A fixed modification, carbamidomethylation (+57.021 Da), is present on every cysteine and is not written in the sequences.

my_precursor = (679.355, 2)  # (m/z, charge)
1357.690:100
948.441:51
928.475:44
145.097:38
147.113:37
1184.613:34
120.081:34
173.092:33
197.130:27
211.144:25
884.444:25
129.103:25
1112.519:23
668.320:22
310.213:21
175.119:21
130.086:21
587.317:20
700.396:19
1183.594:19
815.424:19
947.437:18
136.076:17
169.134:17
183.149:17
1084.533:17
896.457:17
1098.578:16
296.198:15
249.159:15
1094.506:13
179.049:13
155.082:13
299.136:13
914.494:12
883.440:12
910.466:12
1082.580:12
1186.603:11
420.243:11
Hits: {"TASGIFLPESSVK with a sodium ion in place of a proton (+21.982 Da); the site is not settled": "90%"}
Protein match: 10 kDa heat shock protein (BJF96_g10250, A0A2J8FH38)
Protein positions: 29-41
Protein's organism: Verticillium dahliae
Neutral mass: 1356.695 Da
Ion assignments: imm(F) (120.081), y1-H2O (129.103), y1-NH3 (130.086), a2 (145.097), y1 (147.113), b2-H2O (155.082), b2 (173.092), b4-H2O (299.136), y4 (420.243), y6 (668.320), y8-H2O (910.466), y8 (928.475), a11 (1084.533), b11-H2O (1094.506), y10 (1098.578), b11 (1112.519), precursor (1357.690)

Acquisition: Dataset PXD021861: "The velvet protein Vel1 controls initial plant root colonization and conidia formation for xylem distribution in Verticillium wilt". The sample was prepared from Verticillium dahliae JR2. Sample details: strain: JR2; material: mycelium; medium: potato dextrose medium; time: 72 h growth; extract: GFP-Trap affinity pull-down. Enzyme: trypsin. Mass spectrometer used: Q Exactive HF. These are deconvoluted peaks, so an ion of higher charge, the precursor included, can appear at its 1+ m/z.